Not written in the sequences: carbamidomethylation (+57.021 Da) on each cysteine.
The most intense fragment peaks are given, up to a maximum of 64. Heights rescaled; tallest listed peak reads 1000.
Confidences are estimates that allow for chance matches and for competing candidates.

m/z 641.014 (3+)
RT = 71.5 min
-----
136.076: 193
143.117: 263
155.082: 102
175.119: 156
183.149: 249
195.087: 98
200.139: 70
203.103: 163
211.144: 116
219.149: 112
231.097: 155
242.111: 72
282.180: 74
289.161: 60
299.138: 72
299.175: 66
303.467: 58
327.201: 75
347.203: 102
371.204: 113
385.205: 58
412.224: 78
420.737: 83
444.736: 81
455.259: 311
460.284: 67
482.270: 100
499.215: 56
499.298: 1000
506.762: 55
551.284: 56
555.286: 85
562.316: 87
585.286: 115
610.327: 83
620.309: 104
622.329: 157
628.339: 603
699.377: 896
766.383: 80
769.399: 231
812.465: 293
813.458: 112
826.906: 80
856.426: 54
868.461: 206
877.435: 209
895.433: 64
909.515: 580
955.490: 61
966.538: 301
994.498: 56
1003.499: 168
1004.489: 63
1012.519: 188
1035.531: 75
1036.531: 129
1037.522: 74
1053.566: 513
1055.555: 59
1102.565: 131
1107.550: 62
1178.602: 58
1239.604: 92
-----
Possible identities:
1) GHKDIAFVSGPLAEPINR (confidence 99%)
Mods: none; Molecular formula: C86H137N25O25; Share of listed intensity explained: 66%; Backbone bonds with an ion: 12 of 17; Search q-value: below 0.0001; Organism: Bacillus atrophaeus; Stretches of unproven order: G1-H2, K3-A6, P15-I16
Assignments: 499.298 -> y4; 699.377 -> y6; 628.339 -> y5; 909.515 -> y8; 1053.566 -> y10; 455.259 -> y8 2+; 966.538 -> y9; 812.465 -> y7; 183.149 -> int. PL-CO; 769.399 -> b7; 868.461 -> b8; 1012.519 -> b10; 622.329 -> b6; 175.119 -> y1; 1036.531 -> y10-NH3; 211.144 -> int. PL; 155.082 -> int. GP; 482.270 -> y4-NH3; 195.087 -> b2; 555.286 -> b11 2+; 610.327 -> y5-H2O; 282.180 -> int. PLA; 242.111 -> int. SGP; 955.490 -> b9; 289.161 -> y2; 385.205 -> b7 2+; 994.498 -> b10-H2O; 506.762 -> b10 2+
Likely interfering peptide: GITGENLHVDSGFHITAR, charge 3, m/z 641.99; its peaks: 347.203 -> y3; 460.284 -> y4; 1003.499 -> y9; 1102.565 -> y10

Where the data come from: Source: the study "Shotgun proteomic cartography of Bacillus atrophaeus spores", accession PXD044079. The sample comes from Bacillus atrophaeus ATCC 9372. Recorded for this sample: strain: ATCC 9372; material: spores; extract: SDS-PAGE single band, trypsin digest. enzyme=trypsin. Which instrument? Q Exactive HF.